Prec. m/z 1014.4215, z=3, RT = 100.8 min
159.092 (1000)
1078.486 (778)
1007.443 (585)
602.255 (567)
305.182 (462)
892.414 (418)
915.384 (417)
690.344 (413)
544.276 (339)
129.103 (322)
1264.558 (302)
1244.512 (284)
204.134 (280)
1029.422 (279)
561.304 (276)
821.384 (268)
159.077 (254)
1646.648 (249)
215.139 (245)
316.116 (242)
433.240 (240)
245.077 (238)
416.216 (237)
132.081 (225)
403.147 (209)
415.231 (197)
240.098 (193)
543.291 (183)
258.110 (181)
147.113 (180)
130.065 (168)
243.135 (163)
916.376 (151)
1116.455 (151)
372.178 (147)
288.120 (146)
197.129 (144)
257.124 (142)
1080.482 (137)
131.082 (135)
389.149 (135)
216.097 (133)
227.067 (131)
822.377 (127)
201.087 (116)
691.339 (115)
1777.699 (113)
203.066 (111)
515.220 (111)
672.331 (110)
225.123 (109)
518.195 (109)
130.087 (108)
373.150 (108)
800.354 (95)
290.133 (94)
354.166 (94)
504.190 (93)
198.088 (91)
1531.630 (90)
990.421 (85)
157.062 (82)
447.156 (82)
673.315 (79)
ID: SDENRPTDNSQSAEDMWADAMEQQTGK
How sure: near certain
Explained intensity: 85% | Bonds covered: 20 of 26 | Source protein: Flagellar motor switch protein FliN (fliN, B4EYM3) | Location: 2-28 | Species: Proteus mirabilis | Neutral mass: 3040.243 Da | Stretches of unproven order: S1-D2, E3-R5, P6-T7, S12-E14
Identified fragments:
- y1-H2O, 129.103
- y1-NH3, 130.087
- SA-CO internal, 131.082
- y1, 147.113
- SA internal, 159.077
- immonium W, 159.092
- SQ-H2O internal, 198.088
- AE internal, 201.087
- b2, 203.066
- y2, 204.134
- SQ internal, 216.097
- DE-H2O internal, 227.067
- EQ-H2O internal, 240.098
- DE internal, 245.077
- QQ internal, 257.124
- EQ internal, 258.110
- SAE internal, 288.120
- y3, 305.182
- AED internal, 316.116
- WAD internal, 373.150
- MEQ internal, 389.149
- SAED internal, 403.147
- y4-H2O, 415.231
- y4-NH3, 416.216
- y4, 433.240
- AEDM internal, 447.156
- DMWA internal, 504.190
- b9²⁺, 515.220
- y5-H2O, 543.291
- y5-NH3, 544.276
- y5, 561.304
- b5, 602.255
- y6-H2O, 672.331
- y6-NH3, 673.315
- y6, 690.344
- b7, 800.354
- y7, 821.384
- y8, 892.414
- b8, 915.384
- y9-NH3, 990.421
- y9, 1007.443
- b9, 1029.422
- y10, 1078.486
- b10, 1116.455
- b11, 1244.512
- y11, 1264.558
- b14, 1531.630
- b15, 1646.648
- b16, 1777.699

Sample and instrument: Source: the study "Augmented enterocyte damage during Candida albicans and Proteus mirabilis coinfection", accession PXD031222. The study covers Candida albicans and Proteus mirabilis HI4320. Protease used: trypsin. Mass spectrometer: Q Exactive HF.